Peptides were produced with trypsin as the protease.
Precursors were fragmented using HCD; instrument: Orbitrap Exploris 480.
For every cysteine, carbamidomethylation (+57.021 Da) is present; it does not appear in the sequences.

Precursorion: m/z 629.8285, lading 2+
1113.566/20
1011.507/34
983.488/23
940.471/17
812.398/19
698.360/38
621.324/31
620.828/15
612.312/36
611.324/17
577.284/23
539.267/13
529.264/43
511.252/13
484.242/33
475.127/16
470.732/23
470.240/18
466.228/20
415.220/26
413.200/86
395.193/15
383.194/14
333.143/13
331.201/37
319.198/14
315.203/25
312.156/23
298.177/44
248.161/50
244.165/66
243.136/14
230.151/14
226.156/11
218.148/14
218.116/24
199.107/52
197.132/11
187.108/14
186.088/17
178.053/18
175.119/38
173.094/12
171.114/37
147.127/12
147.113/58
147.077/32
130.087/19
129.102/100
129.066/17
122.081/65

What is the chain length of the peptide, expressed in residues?
11 residues long.

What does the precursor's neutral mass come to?
By the relation M = (m/z − 1.00728) × 2, M is 1257.642 Da.

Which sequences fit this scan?
1. ANQRLDNQATK (99%)

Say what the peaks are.
129.102 is y1-H2O, 130.087 is y1-NH3, 147.113 is y1, 186.088 is b2, 230.151 is y2-H2O, 248.161 is y2, 319.198 is y3, 470.240 is b4, 470.732 is b8(2+), 620.828 is prec-H2O(2+), 621.324 is prec-NH3(2+), 698.360 is b6, 812.398 is b7, 940.471 is b8, 1011.507 is b9